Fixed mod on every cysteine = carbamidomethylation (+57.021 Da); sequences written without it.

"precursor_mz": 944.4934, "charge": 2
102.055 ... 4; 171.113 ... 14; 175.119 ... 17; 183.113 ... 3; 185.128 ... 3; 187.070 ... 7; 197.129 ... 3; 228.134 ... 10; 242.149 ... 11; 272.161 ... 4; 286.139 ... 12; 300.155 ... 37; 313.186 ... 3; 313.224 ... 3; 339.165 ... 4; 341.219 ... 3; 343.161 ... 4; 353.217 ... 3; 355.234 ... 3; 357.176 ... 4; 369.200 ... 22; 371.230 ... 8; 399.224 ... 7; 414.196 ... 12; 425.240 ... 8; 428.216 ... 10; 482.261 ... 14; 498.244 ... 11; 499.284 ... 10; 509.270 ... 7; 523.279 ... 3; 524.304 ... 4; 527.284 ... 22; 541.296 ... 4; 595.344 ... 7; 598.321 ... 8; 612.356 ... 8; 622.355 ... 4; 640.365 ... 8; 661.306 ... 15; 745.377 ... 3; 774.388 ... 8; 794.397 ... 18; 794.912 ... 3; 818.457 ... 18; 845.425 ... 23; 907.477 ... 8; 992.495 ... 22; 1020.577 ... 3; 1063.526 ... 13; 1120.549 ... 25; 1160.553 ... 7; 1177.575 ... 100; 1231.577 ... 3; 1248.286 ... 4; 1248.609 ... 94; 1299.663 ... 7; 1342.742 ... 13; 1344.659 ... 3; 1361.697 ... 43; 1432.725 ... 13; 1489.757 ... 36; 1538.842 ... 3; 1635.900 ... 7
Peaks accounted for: 102.055 [immonium E] | 171.113 [b(2)] | 175.119 [y(1)] | 185.128 [AL internal] | 187.070 [GE internal] | 228.134 [VGA internal] | 242.149 [GAL internal] | 272.161 [a(3)] | 286.139 [GEV internal] | 300.155 [b(3)] | 313.186 [GALA internal] | 341.219 [VGAL internal] | 343.161 [GEVG internal] | 357.176 [EVGA internal] | 369.200 [y(3)] | 371.230 [a(4)] | 399.224 [b(4)] | 498.244 [y(4)] | 499.284 [a(6)] | 509.270 [b(6)-H2O] | 527.284 [b(6)] | 622.355 [b(7)-H2O] | 640.365 [b(7)] | 661.306 [y(5)] | 745.377 [y(15)(2+)] | 774.388 [y(6)] | 794.912 [y(16)(2+)] | 845.425 [y(7)] | 992.495 [y(8)] | 1063.526 [y(9)] | 1120.549 [y(10)] | 1160.553 [y(11)-NH3] | 1177.575 [y(11)] | 1231.577 [y(12)-NH3] | 1248.609 [y(12)] | 1344.659 [y(13)-NH3] | 1361.697 [y(13)] | 1432.725 [y(14)] | 1489.757 [y(15)]
Candidate: LGEVGALAGGAFALYEGHR
Match probability: 99%
Alternative assignments: none close
Modifications: none; Chemical formula: C85H130N24O25; Monoisotopic mass: 1886.9639 Da; Mass error: +4.4 ppm; Neutral mass: 1886.972 Da; Order not fixed by the main ion series: L1-G2, G17-H18

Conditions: Proteins were digested with trypsin. MS/MS acquired on Q Exactive.